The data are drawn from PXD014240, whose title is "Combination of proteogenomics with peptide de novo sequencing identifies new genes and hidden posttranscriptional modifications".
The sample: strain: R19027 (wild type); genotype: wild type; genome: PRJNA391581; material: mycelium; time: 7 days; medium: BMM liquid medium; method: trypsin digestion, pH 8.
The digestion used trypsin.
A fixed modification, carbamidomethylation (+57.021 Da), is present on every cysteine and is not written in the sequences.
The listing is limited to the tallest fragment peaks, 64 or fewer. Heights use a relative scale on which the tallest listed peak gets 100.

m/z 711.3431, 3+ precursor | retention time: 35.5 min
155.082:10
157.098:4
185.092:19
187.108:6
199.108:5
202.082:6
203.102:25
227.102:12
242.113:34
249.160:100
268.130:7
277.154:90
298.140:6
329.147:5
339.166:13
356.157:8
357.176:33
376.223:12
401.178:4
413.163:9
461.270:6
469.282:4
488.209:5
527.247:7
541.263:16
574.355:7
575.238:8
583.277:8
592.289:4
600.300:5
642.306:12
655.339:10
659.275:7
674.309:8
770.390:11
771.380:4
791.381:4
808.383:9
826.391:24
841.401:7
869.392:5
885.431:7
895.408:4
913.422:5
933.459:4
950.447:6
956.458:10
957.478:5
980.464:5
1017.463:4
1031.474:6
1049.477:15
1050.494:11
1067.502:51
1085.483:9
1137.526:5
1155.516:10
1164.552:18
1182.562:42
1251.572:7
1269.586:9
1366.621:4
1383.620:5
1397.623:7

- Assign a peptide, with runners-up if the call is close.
  LYVSSAGANSPEADKPTSPGSP, probability 0.99

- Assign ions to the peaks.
  - internal PG, 155.082
- y2-18, 185.092
- internal VS, 187.108
- internal PT, 199.108
- internal NS, 202.082
- y2, 203.102
- internal PE, 227.102
- y3-18, 242.113
- a2, 249.160
- b2, 277.154
- internal PEA, 298.140
- internal SPGS, 329.147
- y4-18, 339.166
- y4, 357.176
- b3, 376.223
- internal PEAD, 413.163
- y6-18, 527.247
- internal PEADK, 541.263
- y12-17(2+), 583.277
- y7, 642.306
- y8, 770.390
- y18-18(2+), 826.391
- y9, 885.431
- b10, 950.447
- y10, 956.458
- y11-18, 1067.502
- y12-18, 1164.552
- y12, 1182.562
- y13-18, 1251.572
- y13, 1269.586
- y14-17, 1366.621
- y14, 1383.620

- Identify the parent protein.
  DUF7907 domain-containing protein (SMACR_09233, A0A8S8ZDT7), residues 152 to 173.

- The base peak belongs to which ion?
  m/z 249.160 is due to a2, that is, the first 2 residues (LY), charge 1+, minus CO.

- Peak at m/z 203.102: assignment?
  The ion at m/z 203.102 is y2, corresponding to the last 2 residues (SP), charge 1+.